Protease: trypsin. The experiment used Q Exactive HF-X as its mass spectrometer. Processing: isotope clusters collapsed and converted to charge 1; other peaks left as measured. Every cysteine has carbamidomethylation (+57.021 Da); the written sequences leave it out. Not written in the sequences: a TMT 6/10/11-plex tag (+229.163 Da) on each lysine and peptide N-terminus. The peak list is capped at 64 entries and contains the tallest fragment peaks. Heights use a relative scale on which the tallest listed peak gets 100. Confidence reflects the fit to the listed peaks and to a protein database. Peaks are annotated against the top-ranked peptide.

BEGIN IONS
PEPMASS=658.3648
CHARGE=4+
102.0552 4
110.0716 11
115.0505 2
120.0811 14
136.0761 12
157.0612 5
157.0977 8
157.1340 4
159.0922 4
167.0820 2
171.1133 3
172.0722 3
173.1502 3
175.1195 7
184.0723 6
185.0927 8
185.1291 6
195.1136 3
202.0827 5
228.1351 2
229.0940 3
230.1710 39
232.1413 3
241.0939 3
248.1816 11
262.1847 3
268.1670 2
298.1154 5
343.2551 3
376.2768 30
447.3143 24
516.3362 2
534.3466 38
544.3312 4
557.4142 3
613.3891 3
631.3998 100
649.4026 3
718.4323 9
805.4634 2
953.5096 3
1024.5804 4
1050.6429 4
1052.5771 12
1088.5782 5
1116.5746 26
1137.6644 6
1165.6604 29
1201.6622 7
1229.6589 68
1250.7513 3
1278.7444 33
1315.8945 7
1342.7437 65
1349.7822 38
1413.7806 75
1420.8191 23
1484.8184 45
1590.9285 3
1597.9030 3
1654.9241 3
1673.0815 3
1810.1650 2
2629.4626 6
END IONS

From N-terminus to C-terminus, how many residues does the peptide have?
A total of 21 residues.

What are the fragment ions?
115.0505 internal GG, 136.0761 imm(Y), 157.0977 internal SP-CO, 157.1340 internal LA-CO, 167.0820 internal SP-H2O, 171.1133 internal VA, 172.0722 internal GN, 184.0723 internal NS-H2O, 185.0927 internal SP, 185.1291 internal LA, 202.0827 internal NS, 228.1351 internal LGG, 229.0940 internal GGN, 230.1710 intact tag, 376.2768 y1, 447.3143 y2, 516.3362 y3-H2O, 534.3466 y3, 613.3891 y4-H2O, 631.3998 y4, 718.4323 y5, 805.4634 y6, 953.5096 b6, 1052.5771 b7-CH4SO, 1088.5782 a7, 1116.5746 b7, 1165.6604 b8-CH4SO, 1201.6622 a8, 1229.6589 b8, 1278.7444 b9-CH4SO, 1342.7437 b9, 1349.7822 b10-CH4SO, 1413.7806 b10, 1420.8191 b11-CH4SO, 1484.8184 b11, 1590.9285 b13-CH4SO, 1597.9030 b12, 1654.9241 b13

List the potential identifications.
- M[Oxidation]RYVASYLLAALGGNSSPSAK (confidence 99%)